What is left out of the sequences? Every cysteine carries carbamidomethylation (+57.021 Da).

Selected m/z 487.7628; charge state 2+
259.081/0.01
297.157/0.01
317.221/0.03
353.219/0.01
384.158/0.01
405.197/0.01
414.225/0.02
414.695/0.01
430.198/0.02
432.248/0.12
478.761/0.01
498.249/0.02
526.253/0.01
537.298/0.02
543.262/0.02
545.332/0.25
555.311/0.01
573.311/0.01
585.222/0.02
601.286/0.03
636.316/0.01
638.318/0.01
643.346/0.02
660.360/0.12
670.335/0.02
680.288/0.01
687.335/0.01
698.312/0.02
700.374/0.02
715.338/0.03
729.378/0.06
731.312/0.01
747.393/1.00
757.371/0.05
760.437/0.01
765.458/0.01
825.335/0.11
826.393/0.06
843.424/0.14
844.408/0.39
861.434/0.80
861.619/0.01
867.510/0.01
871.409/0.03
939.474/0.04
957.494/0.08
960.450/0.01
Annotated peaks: y3 (317.221), y4 (432.248), y5 (545.332), y6 (660.360), y7 (747.393), y8 (861.434), b4 (430.198), b7 (715.338), y7-H2O (729.378), y8-H2O (843.424), y8-NH3 (844.408), b3-H2O (297.157), b5-NH3 (526.253), b7-NH3 (698.312), a7 (687.335), precursor-H2O²⁺ (478.761)
Assignment: LNSDIN[Deamidated]GIK
Est. probability: 0.99
Mods: deamidation on N6
Elemental formula: C41H71N11O16
Theoretical neutral mass: 973.5080 Da
Error: +3.1 ppm
Neutral mass: 973.511 Da

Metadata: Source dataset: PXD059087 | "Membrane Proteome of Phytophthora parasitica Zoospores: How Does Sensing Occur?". Source organism: Phytophthora nicotianae. Sample details: material: zoospore flagella membrane fraction; time: zoospore stage; medium: V8 liquid medium, then 2% water agar for 7 days, zoospores released in water; extract: membrane-enriched (Mem-PER), SDS-PAGE gel band in-gel tryptic digest. Enzyme: trypsin. Mass spectrometer: timsTOF Pro.